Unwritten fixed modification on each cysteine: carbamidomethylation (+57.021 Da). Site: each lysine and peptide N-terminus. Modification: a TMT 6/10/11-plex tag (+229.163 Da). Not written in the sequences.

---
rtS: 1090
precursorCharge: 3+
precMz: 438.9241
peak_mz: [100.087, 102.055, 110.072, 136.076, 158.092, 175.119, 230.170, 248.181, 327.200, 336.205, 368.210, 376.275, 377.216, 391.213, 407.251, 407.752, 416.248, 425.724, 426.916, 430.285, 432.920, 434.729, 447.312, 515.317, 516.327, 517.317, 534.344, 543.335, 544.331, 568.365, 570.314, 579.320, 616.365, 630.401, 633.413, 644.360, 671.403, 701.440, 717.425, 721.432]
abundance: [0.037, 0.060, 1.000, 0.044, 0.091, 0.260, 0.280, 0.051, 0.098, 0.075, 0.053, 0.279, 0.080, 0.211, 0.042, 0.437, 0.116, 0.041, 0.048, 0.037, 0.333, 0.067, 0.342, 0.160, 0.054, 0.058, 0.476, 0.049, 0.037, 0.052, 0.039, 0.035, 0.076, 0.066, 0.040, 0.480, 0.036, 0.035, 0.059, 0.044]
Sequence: WVEHSAK
Confidence: high, 99%
Mods: only the fixed ones
Molecular formula: C55[13C]8H97N13[15N]2O15
Monoisotopic mass: 1313.7498 Da
Bonds covered: 6 of 6
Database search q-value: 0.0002
Residues the ladder does not order: none
Assigned peaks: {"y1": 376.275, "y2": 447.312, "y3": 534.344, "y4": 671.403, "y4^2": 336.205, "b1": 416.248, "b2": 515.317, "b3": 644.360, "b4^2": 391.213, "b5^2": 434.729, "y2-NH3": 430.285, "y3-NH3": 517.317, "y4-H2O^2": 327.200, "b5-H2O^2": 425.724, "a3": 616.365, "prec-H2O^3": 432.920, "Imm-E": 102.055, "Imm-H": 110.072, "intact tag": 230.170}

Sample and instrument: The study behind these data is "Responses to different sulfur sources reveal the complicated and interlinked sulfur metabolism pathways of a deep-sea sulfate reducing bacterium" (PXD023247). organism=Oceanidesulfovibrio marinus. Sample conditions: run type: fraction series; strain: CS1; material: cells. Protease used: trypsin. MS instrument: Q Exactive Plus | fragmentation: HCD.